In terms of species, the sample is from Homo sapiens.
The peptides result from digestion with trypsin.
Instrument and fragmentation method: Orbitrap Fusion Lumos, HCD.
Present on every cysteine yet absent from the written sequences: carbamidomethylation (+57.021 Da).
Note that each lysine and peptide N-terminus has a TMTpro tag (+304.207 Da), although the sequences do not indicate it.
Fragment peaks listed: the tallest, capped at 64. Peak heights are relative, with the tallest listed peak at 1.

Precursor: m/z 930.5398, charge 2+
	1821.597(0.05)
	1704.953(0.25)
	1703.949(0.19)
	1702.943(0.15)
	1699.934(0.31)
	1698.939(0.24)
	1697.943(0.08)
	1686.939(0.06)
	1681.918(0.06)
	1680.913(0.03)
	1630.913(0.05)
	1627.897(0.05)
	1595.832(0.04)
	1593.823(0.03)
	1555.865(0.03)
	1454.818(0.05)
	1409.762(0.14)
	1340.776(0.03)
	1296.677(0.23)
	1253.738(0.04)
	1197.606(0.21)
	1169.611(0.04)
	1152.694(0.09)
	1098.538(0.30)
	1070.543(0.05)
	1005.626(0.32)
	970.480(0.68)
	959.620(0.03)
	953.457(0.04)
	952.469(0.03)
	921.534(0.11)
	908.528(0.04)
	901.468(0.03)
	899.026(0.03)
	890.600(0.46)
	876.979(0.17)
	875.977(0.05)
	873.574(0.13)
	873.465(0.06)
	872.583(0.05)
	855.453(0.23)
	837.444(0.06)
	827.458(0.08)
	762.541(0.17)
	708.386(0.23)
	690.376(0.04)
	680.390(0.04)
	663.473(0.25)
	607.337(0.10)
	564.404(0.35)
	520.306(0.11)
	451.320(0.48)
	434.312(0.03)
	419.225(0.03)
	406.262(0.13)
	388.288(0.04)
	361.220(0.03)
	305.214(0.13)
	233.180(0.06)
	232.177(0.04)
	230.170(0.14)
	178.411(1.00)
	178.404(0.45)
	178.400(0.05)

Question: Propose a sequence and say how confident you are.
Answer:
  TNSTFN(+0.98)QVVLK	99%

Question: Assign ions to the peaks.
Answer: 451.320 [y1 +K], 564.404 [y2 +L], 663.473 [y3 +V], 762.541 [y4 +V], 890.600 [y5 +Q], 1005.626 [y6 +N(+0.98)], 1152.694 [y7 +F], 1253.738 [y8 +T], 1340.776 [y9 +S], 1454.818 [y10 +N], 406.262 [b1 +T], 520.306 [b2 +N], 607.337 [b3 +S], 708.386 [b4 +T], 855.453 [b5 +F], 970.480 [b6 +N(+0.98)], 1098.538 [b7 +Q], 1197.606 [b8 +V], 1296.677 [b9 +V], 1409.762 [b10 +L], 873.574 [y5-NH3], 690.376 [b4-H2O], 837.444 [b5-H2O], 952.469 [b6-H2O], 953.457 [b6-NH3], 680.390 [a4], 827.458 [a5], 1070.543 [a7], 1169.611 [a8], 921.534 [parent-H2O^2], 305.214 [intact tag]

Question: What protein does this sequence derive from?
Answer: Large ribosomal subunit protein eL18 (RPL18, Q07020), residues 39 to 49.

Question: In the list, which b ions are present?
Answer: b1, b2, b3, b4, b5, b6, b7, b8, b9 and b10.

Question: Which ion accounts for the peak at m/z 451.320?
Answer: The ion at m/z 451.320 is y1, corresponding to the last residue (K), charge 1+.